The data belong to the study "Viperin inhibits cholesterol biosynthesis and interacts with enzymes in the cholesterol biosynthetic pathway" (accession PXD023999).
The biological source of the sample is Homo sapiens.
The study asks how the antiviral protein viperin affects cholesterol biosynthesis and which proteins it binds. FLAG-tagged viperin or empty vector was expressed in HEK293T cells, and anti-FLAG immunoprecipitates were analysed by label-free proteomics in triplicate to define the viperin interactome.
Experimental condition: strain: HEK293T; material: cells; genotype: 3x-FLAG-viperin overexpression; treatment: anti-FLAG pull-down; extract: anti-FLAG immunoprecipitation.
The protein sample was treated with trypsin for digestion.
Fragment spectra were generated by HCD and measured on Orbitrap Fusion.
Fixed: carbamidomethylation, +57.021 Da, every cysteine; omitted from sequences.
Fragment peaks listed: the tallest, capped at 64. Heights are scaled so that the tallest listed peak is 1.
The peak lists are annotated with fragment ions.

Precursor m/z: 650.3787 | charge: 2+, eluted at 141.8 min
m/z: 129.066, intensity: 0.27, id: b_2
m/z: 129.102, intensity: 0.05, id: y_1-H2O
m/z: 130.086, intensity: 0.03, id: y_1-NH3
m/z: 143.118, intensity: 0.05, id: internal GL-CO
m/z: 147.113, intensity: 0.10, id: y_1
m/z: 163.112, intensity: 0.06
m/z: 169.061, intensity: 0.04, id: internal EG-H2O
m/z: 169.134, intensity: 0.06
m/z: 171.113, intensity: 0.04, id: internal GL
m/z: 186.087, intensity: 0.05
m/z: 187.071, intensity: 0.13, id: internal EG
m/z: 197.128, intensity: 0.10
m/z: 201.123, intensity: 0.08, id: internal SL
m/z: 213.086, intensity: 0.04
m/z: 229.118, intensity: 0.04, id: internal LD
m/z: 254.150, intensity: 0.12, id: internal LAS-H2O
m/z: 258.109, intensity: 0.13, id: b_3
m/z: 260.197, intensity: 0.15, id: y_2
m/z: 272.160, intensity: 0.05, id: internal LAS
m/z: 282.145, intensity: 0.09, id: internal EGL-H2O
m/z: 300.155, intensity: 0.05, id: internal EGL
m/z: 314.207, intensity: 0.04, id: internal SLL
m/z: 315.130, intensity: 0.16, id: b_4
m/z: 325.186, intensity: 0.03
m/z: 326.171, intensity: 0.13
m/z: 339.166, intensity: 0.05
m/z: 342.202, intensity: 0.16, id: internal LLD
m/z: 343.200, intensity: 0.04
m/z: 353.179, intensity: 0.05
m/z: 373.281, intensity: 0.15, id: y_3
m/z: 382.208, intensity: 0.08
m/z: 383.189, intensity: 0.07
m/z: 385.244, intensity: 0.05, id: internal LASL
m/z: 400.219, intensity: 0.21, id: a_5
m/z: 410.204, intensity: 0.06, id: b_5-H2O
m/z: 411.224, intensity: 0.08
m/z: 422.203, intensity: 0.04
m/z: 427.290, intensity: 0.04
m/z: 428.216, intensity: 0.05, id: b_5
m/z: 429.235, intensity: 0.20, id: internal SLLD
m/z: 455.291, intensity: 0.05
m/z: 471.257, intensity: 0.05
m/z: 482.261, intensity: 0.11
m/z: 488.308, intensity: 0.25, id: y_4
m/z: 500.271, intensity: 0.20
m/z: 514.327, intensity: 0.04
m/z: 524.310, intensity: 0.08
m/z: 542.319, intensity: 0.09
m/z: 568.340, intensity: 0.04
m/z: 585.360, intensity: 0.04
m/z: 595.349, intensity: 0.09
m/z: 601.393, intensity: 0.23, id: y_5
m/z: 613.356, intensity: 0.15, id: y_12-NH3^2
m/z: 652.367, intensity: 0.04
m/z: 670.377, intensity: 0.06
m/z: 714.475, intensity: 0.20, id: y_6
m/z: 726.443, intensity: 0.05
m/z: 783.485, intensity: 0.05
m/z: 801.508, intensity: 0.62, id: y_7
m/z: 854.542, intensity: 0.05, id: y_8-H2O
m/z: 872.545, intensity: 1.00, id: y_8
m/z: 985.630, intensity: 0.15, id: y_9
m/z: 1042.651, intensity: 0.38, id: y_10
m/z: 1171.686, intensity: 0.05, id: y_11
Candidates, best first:
#1 GAEGLASLLDILK [99%]
Calculated monoisotopic mass: 1298.7446 Da
Error: -1.3 ppm
Backbone bonds with an ion: 11 of 12
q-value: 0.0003
Protein match: Protein diaphanous homolog 1 (DIAPH1, O60610)
Termini: one end was not made by the enzyme